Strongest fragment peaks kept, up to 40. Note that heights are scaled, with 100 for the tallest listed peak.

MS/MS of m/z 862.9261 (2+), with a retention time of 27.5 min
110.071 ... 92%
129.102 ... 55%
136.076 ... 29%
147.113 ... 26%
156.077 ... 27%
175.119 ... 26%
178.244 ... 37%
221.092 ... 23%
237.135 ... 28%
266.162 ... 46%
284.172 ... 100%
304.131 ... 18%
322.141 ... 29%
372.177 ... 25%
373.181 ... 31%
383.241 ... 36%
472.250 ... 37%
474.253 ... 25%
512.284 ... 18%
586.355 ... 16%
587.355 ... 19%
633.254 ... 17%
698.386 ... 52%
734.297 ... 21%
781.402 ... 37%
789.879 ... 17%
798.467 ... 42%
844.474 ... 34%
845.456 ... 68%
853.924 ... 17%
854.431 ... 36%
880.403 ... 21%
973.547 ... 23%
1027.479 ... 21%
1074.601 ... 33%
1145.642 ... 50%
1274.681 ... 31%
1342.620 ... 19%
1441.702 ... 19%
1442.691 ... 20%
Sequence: YGTEEATKFSVEVHK [secure, 99%]
Modified residues: none | Formula: C77H117N19O26 | Calculated monoisotopic mass: 1723.8417 Da | Precursor error: -2.4 ppm | Matched intensity: 72% | Backbone bonds with an ion: 13 of 14
Peak labels:
- H immonium, 110.07
- y1-H2O, 129.10
- Y immonium, 136.08
- y1, 147.11
- b2, 221.09
- int. VH, 237.14
- y2-H2O, 266.16
- y2, 284.17
- b3-H2O, 304.13
- b3, 322.14
- y3, 383.24
- y4, 512.28
- b6-H2O, 633.25
- y6, 698.39
- b7-H2O, 734.30
- y14 2+, 781.40
- b14 2+, 789.88
- y7, 845.46
- precursor-H2O 2+, 853.92
- b8, 880.40
- y8, 973.55
- b9, 1027.48
- y9, 1074.60
- y10, 1145.64
- y11, 1274.68
- b12, 1342.62
- b13, 1441.70

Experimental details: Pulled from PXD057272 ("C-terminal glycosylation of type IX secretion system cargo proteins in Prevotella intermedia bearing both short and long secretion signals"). Species sampled: Prevotella intermedia ATCC 25611 = DSM 20706. The sample: strain: ATCC 25611; medium: brain-heart infusion and tryptic soy broth with hemin, vitamin K and cysteine; time: 24 h growth. The peptides come from proteins digested with trypsin. Analysis was carried out on Orbitrap Fusion Lumos.